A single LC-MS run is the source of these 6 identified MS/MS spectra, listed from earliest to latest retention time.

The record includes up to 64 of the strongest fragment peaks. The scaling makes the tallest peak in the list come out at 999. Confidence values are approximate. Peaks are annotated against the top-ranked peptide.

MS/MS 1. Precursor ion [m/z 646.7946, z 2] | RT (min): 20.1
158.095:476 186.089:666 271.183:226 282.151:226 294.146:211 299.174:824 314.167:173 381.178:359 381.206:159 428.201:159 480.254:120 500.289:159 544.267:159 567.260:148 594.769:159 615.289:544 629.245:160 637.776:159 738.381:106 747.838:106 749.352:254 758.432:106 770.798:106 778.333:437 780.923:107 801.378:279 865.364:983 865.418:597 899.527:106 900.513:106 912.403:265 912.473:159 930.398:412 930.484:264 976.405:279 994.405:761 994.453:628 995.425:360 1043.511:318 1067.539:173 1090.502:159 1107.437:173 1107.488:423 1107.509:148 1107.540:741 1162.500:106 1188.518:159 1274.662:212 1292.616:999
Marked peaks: [(294.146, "y2"), (381.178, "y3"), (615.289, "y5"), (778.333, "y6"), (865.364, "y7"), (994.405, "y8"), (1107.509, "y9"), (186.089, "b2"), (299.174, "b3"), (749.352, "b7"), (912.403, "b8"), (801.378, "y7-CH4SO"), (976.405, "y8-H2O"), (158.095, "a2"), (314.167, "internal ALE")]
Assignment: NALESYAYSM[+15.9949]K
How sure: 99%

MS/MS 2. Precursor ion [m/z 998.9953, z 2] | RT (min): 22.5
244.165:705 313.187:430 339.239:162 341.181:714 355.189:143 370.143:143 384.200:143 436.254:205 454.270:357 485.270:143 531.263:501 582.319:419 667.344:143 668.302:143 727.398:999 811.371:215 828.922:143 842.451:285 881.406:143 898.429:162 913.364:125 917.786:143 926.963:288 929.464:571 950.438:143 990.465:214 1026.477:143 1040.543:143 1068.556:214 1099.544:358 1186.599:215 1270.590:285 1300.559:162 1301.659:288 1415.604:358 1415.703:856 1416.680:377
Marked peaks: [(244.165, "y2"), (727.398, "y7"), (929.464, "y9"), (1099.544, "y11"), (1186.599, "y12"), (828.922, "y16²⁺"), (926.963, "y18²⁺"), (341.181, "b4"), (454.270, "b5"), (582.319, "b6"), (898.429, "b9"), (1270.590, "b13"), (436.254, "b5-H2O"), (881.406, "b9-NH3"), (313.187, "a4"), (990.465, "precursor-NH3²⁺"), (667.344, "internal PVIQND")]
Assignment: SGPVIQNDSGLSDPVSAEPK
How sure: 90%

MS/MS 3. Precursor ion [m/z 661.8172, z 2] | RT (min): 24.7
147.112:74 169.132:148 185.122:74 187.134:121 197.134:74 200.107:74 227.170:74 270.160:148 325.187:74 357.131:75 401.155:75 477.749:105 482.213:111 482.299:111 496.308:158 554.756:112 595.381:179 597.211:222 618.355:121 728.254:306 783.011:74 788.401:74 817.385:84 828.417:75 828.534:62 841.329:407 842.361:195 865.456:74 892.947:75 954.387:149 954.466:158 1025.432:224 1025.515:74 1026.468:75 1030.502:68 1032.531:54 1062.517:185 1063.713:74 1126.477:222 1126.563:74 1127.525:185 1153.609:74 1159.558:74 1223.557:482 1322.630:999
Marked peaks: [(597.211, "y4"), (728.254, "y5"), (841.329, "y6"), (1223.557, "y10"), (482.299, "b5"), (595.381, "b6"), (554.756, "y9-H2O²⁺"), (1159.558, "y10-CH4SO"), (169.132, "a2"), (1322.630, "precursor")]
Assignment: VPTALLMDM[+15.9949]C[+57.0215]R
How sure: 90%

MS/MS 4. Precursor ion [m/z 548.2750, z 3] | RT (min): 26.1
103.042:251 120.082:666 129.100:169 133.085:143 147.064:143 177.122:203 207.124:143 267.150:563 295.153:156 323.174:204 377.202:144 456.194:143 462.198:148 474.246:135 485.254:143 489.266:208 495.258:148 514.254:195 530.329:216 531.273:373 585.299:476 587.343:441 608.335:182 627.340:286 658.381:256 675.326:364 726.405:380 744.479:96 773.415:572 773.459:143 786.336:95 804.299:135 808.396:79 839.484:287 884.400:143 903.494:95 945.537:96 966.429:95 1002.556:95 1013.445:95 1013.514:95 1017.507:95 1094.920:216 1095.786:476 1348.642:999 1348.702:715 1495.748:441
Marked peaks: [(377.202, "y3"), (514.254, "y4"), (627.340, "y5"), (726.405, "y6"), (839.484, "y7"), (1002.556, "y8"), (1348.642, "y12"), (1495.748, "y13"), (804.299, "b7"), (129.100, "y1-H2O"), (675.326, "b12-H2O²⁺"), (267.150, "a2"), (120.082, "F immonium")]
Assignment: FFSGDSYIVLHTEK
How sure: 99%

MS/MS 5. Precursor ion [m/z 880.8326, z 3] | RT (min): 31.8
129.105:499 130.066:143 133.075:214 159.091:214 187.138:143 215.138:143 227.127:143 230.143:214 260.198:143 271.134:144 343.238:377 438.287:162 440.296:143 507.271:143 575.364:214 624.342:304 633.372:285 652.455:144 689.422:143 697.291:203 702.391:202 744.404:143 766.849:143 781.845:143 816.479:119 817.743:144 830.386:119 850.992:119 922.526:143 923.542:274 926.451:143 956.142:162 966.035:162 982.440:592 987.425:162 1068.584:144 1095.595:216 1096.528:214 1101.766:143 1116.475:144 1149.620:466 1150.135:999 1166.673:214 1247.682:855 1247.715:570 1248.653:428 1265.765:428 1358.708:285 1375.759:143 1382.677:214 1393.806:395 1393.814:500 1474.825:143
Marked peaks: [(260.198, "y2"), (922.526, "y8"), (1247.682, "y11"), (624.342, "y11²⁺"), (1375.759, "y12"), (1474.825, "y13"), (1149.620, "y21²⁺"), (215.138, "b2"), (343.238, "b3"), (1166.673, "b11"), (1265.765, "b12"), (633.372, "b12²⁺"), (1393.806, "b13"), (1358.708, "y12-NH3"), (1247.715, "b12-H2O"), (850.992, "b16-H2O²⁺")]
Assignment: LTKPSSVKDPIVQPEVFVTLSDLK
How sure: 90%

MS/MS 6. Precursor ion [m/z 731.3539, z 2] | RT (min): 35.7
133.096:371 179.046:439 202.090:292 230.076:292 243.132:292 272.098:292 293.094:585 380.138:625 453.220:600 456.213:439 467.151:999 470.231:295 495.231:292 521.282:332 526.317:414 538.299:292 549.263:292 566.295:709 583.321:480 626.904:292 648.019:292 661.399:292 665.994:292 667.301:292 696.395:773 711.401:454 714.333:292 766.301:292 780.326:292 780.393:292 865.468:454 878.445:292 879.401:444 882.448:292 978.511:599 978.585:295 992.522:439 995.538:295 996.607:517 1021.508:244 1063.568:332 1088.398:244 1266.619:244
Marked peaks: [(179.046, "y1"), (293.094, "y2"), (467.151, "y4"), (766.301, "y7"), (879.401, "y8"), (470.231, "b5"), (583.321, "b6"), (696.395, "b7"), (882.448, "b9"), (995.538, "b10"), (566.295, "b6-NH3"), (978.511, "b10-NH3"), (1266.619, "b13-NH3")]
Assignment: GNLNAIIDALSSNC[+57.0215]
How sure: 90%

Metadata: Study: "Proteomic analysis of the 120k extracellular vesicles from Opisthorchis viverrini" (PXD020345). In terms of species, the sample is from Opisthorchis viverrini. Recorded for this sample: material: 120k extracellular vesicles from adult worm excretory/secretory products; medium: RPMI 1640 with 1% glucose; fraction: gel slice 2. The peptides come from proteins digested with trypsin. For these measurements the instrument was TripleTOF 6600.